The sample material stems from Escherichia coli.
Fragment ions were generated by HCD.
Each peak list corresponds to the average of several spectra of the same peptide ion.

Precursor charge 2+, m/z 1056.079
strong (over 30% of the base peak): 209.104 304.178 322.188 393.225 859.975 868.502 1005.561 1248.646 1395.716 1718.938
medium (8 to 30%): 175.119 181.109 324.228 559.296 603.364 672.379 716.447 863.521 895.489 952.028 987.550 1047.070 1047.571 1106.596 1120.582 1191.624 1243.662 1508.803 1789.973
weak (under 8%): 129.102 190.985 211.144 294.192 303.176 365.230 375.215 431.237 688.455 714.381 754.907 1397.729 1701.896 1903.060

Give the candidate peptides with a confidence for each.
HAIAPLLFGADHPVLQQQR
Estimated probability: 99%

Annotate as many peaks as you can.
175.12 -> y1, 181.11 -> a2, 209.10 -> b2, 211.14 -> internal-PL, 294.19 -> a3, 303.18 -> y2, 304.18 -> b3-H2O, 322.19 -> b3, 324.23 -> internal-PLL, 365.23 -> a4, 375.22 -> b4-H2O, 393.23 -> b4, 431.24 -> y3, 559.30 -> y4, 603.36 -> b6, 672.38 -> y5, 688.46 -> a7, 716.45 -> b7, 754.91 -> y13++, 859.98 -> y15++, 863.52 -> b8, 868.50 -> y7, 895.49 -> y16++, 952.03 -> y17++, 987.55 -> y18++, 1005.56 -> y8, 1047.07 -> p-H2O++, 1047.57 -> p-NH3++, 1106.60 -> b11, 1120.58 -> y9, 1191.62 -> y10, 1243.66 -> b12, 1248.65 -> y11, 1395.72 -> y12, 1508.80 -> y13, 1701.90 -> y15-NH3, 1718.94 -> y15, 1789.97 -> y16, 1903.06 -> y17

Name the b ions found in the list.
b2, b3, b4, b6, b7, b8, b11 and b12.

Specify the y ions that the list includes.
y1, y2, y3, y4, y5, y7, y8, y9, y10, y11, y12, y13, y15, y16, y17 and y18.

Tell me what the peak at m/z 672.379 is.
The ion observed at m/z 672.379 is y5. It represents the last 5 residues (LQQQR), charge 1+.